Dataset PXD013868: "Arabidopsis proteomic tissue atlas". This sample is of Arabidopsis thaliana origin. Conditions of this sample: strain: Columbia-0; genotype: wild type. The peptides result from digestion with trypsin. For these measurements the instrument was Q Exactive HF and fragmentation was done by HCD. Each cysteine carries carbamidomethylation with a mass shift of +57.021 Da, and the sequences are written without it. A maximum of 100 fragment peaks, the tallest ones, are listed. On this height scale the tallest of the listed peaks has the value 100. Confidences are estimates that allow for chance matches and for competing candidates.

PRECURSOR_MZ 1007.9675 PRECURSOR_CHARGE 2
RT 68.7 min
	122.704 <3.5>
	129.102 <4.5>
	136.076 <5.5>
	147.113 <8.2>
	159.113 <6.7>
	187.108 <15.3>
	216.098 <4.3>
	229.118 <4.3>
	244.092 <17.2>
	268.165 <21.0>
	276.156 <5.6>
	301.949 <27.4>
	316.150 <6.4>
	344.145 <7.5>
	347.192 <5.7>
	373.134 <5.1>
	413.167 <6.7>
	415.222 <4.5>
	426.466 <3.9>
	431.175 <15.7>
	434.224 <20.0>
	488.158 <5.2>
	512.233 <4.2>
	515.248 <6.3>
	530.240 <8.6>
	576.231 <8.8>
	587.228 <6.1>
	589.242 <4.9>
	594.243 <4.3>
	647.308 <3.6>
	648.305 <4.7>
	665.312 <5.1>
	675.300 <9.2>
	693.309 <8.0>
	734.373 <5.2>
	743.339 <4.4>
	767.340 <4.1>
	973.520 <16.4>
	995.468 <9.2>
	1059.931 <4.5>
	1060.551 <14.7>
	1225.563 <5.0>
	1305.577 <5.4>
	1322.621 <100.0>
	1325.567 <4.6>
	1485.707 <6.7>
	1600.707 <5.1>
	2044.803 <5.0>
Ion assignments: 147.11 -> y1+, 276.16 -> y2+, 347.19 -> y3+, 434.22 -> y4+, 734.37 -> y7+, 995.47 -> y9+, 1225.56 -> y11+, 1322.62 -> y12+, 1485.71 -> y13+, 743.34 -> y13++, 1600.71 -> y14+, 187.11 -> b2+, 415.22 -> b4+, 530.24 -> b5+, 693.31 -> b6+, 129.10 -> y1-H2O+, 1305.58 -> y12-NH3+, 268.17 -> b3-H2O+, 512.23 -> b5-H2O+, 675.30 -> b6-H2O+, 159.11 -> a2+, 665.31 -> a6+, 216.10 -> int(EN-CO), 229.12 -> int(VE), 244.09 -> int(EN), 316.15 -> int(SVE), 344.15 -> int(VED), 431.18 -> int(SVED), 136.08 -> imm Y
Assignment: VSVEDYPTENFSNVSAEK (confidence 99%)
Modifications: none; Calculated monoisotopic mass: 2013.9167 Da; Backbone bonds with an ion: 11 of 17; Neutral mass: 2013.920 Da; Order taken from the database: V1-S2, V3-E4, T8-E9, N10-F11, S12-V14